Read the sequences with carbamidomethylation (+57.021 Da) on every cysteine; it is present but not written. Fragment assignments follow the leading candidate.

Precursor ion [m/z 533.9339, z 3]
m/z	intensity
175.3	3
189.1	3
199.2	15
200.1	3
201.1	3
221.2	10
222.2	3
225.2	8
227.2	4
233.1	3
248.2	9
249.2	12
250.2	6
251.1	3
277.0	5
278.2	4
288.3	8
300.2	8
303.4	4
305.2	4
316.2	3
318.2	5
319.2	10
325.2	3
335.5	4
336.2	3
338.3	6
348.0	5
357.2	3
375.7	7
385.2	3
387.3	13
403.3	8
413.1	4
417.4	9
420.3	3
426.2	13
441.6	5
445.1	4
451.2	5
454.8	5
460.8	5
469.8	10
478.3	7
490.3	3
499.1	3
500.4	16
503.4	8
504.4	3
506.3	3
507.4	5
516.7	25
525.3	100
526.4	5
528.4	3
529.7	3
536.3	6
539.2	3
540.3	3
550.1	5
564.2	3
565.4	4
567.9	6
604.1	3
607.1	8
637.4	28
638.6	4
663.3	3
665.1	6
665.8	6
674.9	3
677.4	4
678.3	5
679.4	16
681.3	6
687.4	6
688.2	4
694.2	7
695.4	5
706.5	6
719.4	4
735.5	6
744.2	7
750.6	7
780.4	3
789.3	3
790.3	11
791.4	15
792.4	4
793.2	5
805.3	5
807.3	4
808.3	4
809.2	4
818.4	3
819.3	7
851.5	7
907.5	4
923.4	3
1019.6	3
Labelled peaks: 199.2 a2, 227.2 b2, 248.2 y2, 451.2 b4, 478.3 y4, 607.1 y5, 694.2 y6, 790.3 y7-H2O, 808.3 y7, 923.4 y8
Ranked matches:
* LLSHILDNSEDDTK	confident, 99%
Mods: none; Intensity explained: 11%; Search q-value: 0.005; Source protein: Proteasome activator complex subunit 4 (Psme4, Q5SSW2); Species: Mus musculus; Precursor neutral mass: 1598.780 Da; Order not fixed by the main ion series: S3-H4, T13-K14

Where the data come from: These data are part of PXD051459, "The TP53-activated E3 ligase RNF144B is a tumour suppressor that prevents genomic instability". In terms of species, the sample is from Mus musculus. Experimental condition: material: oncogene-expressing (E1A, HRas G12V) mouse embryonic fibroblasts; genotype: control shRNA (Renilla); medium: DMEM with 10% FBS. Proteins were subjected to digestion with trypsin. The mass spectrometer used was Orbitrap Eclipse, with HCD as the fragmentation method. Expect fragment mass errors of up to 0.5 m/z.